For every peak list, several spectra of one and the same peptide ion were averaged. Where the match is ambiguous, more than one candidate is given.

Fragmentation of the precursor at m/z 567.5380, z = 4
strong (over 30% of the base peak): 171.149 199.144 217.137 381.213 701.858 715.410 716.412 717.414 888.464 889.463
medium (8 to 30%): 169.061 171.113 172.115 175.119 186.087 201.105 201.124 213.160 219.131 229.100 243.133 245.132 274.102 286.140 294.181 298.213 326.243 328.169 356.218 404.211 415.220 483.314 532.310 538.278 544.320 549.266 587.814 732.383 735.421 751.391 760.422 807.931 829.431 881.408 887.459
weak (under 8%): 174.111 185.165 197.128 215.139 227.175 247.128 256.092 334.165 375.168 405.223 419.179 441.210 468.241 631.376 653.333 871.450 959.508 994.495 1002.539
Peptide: ANPGIHFDVDLEAQEVKAGEK
Assignment confidence: 90%
Modifications: none
Molecular formula: C99H155N27O34
Calculated mass: 2266.1230 Da
Intensity explained: 10%
Bond coverage: 7 of 20
Species: Escherichia coli
Explained peaks: 404.211: y4, 532.310: y5, 631.376: y6, 760.422: y7, 888.464: y8, 959.508: y9, 186.087: b2, 871.450: y8-17, 169.061: b2-17

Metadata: The sample analysed here came from Escherichia coli. Fragmentation type: HCD.